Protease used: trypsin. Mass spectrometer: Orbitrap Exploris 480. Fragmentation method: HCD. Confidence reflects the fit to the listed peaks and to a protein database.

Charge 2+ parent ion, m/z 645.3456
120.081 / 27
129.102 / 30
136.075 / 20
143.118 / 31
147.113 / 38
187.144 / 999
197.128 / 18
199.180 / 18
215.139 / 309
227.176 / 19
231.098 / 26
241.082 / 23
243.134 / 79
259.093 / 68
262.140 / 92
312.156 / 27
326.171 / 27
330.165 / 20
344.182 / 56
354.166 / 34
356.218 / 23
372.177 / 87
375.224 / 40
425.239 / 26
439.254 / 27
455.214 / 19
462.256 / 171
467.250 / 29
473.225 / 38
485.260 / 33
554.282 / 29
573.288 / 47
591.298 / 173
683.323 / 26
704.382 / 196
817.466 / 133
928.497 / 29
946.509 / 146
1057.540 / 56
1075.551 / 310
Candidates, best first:
#1 TLEELIESIDK, probability 0.99
Mods: none; Chemical formula: C56H96N12O22; Calculated monoisotopic mass: 1288.6762 Da; Error: +0.3 ppm; Intensity explained: 94%; Bond coverage: 9 of 10; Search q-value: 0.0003; Observed mass: 1288.677 Da; Order taken from the database: T1-L2
Fragment assignments: 129.102 [y_1-18], 147.113 [y_1], 187.144 [a_2], 197.128 [b_2-18], 199.180 [LI-28 internal], 215.139 [b_2], 227.176 [LI internal], 231.098 [EE-28 internal], 241.082 [EE-18 internal], 243.134 [LE internal], 259.093 [EE internal], 262.140 [y_2], 312.156 [IES-18 internal], 326.171 [b_3-18], 330.165 [IES internal], 344.182 [b_3], 354.166 [LEE-18 internal], 356.218 [ELI internal], 372.177 [LEE internal], 375.224 [y_3], 455.214 [b_4-18], 462.256 [y_4], 473.225 [b_4], 485.260 [LEEL internal], 573.288 [y_5-18], 591.298 [y_5], 704.382 [y_6], 817.466 [y_7], 928.497 [y_8-18], 946.509 [y_8], 1057.540 [y_9-18], 1075.551 [y_9]